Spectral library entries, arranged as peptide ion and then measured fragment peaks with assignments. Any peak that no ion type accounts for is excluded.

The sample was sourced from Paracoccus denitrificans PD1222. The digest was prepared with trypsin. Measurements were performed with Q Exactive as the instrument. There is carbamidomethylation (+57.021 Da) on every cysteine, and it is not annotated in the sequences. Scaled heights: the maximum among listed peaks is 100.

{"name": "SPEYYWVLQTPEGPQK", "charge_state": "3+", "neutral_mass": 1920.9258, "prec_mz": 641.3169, "peaks": [[136.08,19,"imm(Y)"],[147.11,12,"y1"],[157.10,14,"a2"],[159.09,22,"imm(W)"],[171.11,13,"internal TP-28"],[185.09,21,"b2"],[199.11,9,"internal TP"],[212.10,8,"internal QT-18"],[227.10,22,"internal PE"],[230.11,9,"internal QT"],[242.15,19,"internal LQ"],[314.13,18,"b3"],[328.18,26,"y6^2"],[350.15,9,"internal YW"],[372.23,15,"y3"],[390.17,17,"internal PEY"],[429.25,48,"y4"],[477.20,15,"b4"],[509.24,8,"internal PEGPQ"],[558.29,10,"y5"],[655.34,100,"y6"],[738.37,8,"y7-18"],[756.39,49,"y7"],[826.34,30,"b6"],[866.44,11,"y8-18"],[867.42,25,"y8-17"],[884.45,18,"y8"],[925.41,39,"b7"],[979.52,11,"y9-18"],[997.53,8,"y9"]]}
Confidence: 0.99

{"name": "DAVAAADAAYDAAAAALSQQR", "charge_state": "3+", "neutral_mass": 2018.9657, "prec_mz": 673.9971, "peaks": [[143.08,20,"internal AA"],[143.12,55,"internal AV-28"],[159.08,39,"a2"],[171.11,39,"internal AV"],[175.12,37,"y1"],[187.07,100,"b2"],[214.12,13,"internal AAA"],[242.15,12,"internal AVA"],[258.11,54,"internal AAD"],[258.14,17,"a3"],[279.10,14,"internal YD"],[285.16,6,"internal AAAA"],[286.14,88,"b3"],[303.18,20,"y2"],[329.15,51,"internal AAAD"],[350.14,12,"internal AYD"],[357.18,49,"b4"],[410.20,5,"b5-18"],[421.17,13,"internal DAAY"],[428.22,30,"b5"],[431.24,32,"y3"],[499.25,13,"b6"],[518.27,99,"y4"],[631.35,68,"y5"],[685.31,7,"b8"],[702.39,99,"y6"],[773.43,87,"y7"],[844.46,62,"y8"],[915.50,39,"y9"],[986.54,22,"y10"],[1101.56,33,"y11"],[1264.64,23,"y12"],[1335.67,6,"y13"]]}
Confidence: 0.99

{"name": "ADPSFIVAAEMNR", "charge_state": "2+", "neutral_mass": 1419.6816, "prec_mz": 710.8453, "peaks": [[104.05,7,"imm(M)"],[120.08,17,"imm(F)"],[157.10,20,"internal PS-28"],[159.08,5,"a2"],[167.08,19,"internal PS-18"],[175.12,14,"y1"],[185.09,38,"internal PS"],[187.07,7,"b2"],[233.17,7,"internal FI-28"],[235.11,4,"internal SF"],[261.16,6,"internal FI"],[272.13,4,"y2-17"],[289.16,5,"y2"],[314.15,33,"internal PSF-18"],[332.16,41,"internal PSF"],[353.15,11,"b4-18"],[371.16,4,"b4"],[420.20,12,"y3"],[445.25,24,"internal PSFI"],[500.21,12,"b5-18"],[518.23,13,"b5"],[544.32,10,"internal PSFIV"],[549.25,14,"y4"],[617.82,6,"y11^2"],[620.28,37,"y5"],[631.31,12,"b6"],[691.32,73,"y6"],[730.38,4,"b7"],[790.39,100,"y7"],[903.47,53,"y8"],[1050.54,27,"y9"],[1137.57,21,"y10"],[1234.62,6,"y11"]]}
Confidence: 0.99

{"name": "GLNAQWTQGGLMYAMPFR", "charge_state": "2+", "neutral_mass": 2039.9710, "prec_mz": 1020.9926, "peaks": [[143.12,16,"a2"],[158.09,11,"y1-17"],[159.09,8,"imm(W)"],[171.11,21,"b2"],[175.12,23,"y1"],[186.09,19,"internal NA"],[200.10,10,"internal AQ"],[228.13,3,"internal LN"],[243.11,6,"internal QGG"],[285.16,53,"b3"],[314.15,15,"internal NAQ"],[328.20,17,"a4"],[356.19,39,"b4"],[402.22,10,"y3-17"],[416.19,4,"internal QWT"],[419.24,93,"y3"],[456.26,3,"a5"],[466.24,6,"b5-18"],[467.23,19,"b5-17"],[484.25,9,"b5"],[550.28,37,"y4"],[621.32,26,"y5"],[652.32,3,"b6-18"],[653.31,14,"b6-17"],[670.33,13,"b6"],[753.36,7,"b7-18"],[754.36,8,"b7-17"],[771.38,7,"b7"],[784.38,31,"y6"],[834.89,3,"y14-17^2"],[915.42,28,"y7"],[1013.49,3,"b10"],[1028.51,12,"y8"],[1085.53,19,"y9"],[1142.55,76,"y10"],[1253.59,11,"y11-17"],[1270.61,53,"y11"],[1354.64,3,"y12-17"],[1371.66,100,"y12"],[1539.72,3,"y13-18"],[1557.74,79,"y13"],[1668.78,3,"y14-17"],[1669.80,5,"y14-17+i"],[1685.80,18,"y14"],[1756.82,3,"y15"]]}
Confidence: 0.99

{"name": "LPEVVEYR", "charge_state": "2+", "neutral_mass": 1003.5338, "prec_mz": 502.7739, "peaks": [[70.07,100,"imm(P)"],[72.08,15,"imm(V)"],[84.05,5,"imm(E-18)"],[86.10,84,"imm(L/I)"],[102.06,5,"imm(E)"],[136.08,11,"imm(Y)"],[158.09,4,"y1-17"],[175.12,20,"y1"],[183.15,18,"a2"],[211.14,14,"b2"],[321.16,3,"y2-17"],[326.17,17,"internal PEV"],[338.18,29,"y2"],[340.19,7,"b3"],[425.24,3,"internal PEVV"],[437.23,4,"y7-18^2"],[446.23,58,"y7^2"],[467.23,11,"y3"],[566.29,29,"y4"],[665.36,45,"y5"],[776.39,3,"y6-18"],[794.40,47,"y6"],[891.46,17,"y7"]]}
Confidence: 0.99

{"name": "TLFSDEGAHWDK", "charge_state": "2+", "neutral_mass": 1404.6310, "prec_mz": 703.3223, "peaks": [[110.07,3,"imm(H)"],[120.08,34,"imm(F)"],[129.10,5,"y1-18"],[130.09,3,"y1-17"],[147.11,7,"y1"],[187.14,100,"a2"],[207.11,4,"internal FS-28"],[215.14,39,"b2"],[233.17,3,"internal LF-28"],[235.11,4,"internal FS"],[261.16,1,"internal LF"],[262.14,5,"y2"],[266.13,1,"internal GAH"],[324.15,3,"internal HW"],[332.12,2,"internal FSD-18"],[350.14,1,"internal FSD"],[362.21,3,"b3"],[439.17,1,"internal HWD"],[448.22,7,"y3"],[522.72,2,"y9^2"],[585.28,8,"y4"],[587.26,1,"y10-18^2"],[596.26,6,"y10^2"],[656.31,2,"y5"],[713.34,8,"y6"],[824.36,2,"y7-18"],[842.38,7,"y7"],[957.40,8,"y8"],[1026.43,2,"y9-18"],[1027.42,1,"y9-17"],[1044.44,19,"y9"],[1173.50,3,"y10-18"],[1191.51,22,"y10"]]}
Confidence: 0.99